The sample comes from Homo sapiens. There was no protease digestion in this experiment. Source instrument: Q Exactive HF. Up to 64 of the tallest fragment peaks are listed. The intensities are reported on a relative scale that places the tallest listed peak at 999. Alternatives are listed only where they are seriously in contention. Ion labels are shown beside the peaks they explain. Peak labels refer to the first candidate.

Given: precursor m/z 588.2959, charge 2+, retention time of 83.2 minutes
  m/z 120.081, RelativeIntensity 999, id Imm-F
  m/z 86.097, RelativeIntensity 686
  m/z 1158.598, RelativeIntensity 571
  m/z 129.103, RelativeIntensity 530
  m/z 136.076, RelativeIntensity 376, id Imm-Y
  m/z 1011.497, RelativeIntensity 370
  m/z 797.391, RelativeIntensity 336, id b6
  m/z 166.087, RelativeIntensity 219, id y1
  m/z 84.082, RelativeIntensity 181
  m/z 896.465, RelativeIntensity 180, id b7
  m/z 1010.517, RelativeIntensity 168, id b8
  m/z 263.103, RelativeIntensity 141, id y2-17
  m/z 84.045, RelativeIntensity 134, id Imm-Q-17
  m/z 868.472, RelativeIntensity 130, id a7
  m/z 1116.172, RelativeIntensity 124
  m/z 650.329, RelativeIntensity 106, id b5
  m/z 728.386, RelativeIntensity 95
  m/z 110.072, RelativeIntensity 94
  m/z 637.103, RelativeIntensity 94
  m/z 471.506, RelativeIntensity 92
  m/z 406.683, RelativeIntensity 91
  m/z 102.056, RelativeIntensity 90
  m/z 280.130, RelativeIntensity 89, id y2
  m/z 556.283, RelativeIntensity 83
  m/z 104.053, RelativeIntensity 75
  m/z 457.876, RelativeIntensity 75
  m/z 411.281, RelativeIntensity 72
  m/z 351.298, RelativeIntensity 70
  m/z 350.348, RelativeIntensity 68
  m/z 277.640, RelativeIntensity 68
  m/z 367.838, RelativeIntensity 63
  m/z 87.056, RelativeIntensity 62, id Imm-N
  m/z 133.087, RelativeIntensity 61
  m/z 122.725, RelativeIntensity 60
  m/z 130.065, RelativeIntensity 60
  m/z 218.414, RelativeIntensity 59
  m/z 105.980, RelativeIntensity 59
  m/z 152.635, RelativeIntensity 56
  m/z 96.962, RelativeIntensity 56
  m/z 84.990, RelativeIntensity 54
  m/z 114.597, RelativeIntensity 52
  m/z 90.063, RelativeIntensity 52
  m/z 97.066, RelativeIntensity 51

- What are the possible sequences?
  TRYQTFVNF
Certainty: very strong, 99%
Other possibilities: none found

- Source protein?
  Tripartite motif-containing protein 5 (TRIM5, Q9C035), residues 334 to 342.

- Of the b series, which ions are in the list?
  b5, b6, b7 and b8.

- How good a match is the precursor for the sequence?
  m/z (calc) = 588.2958; error = +0.1 ppm.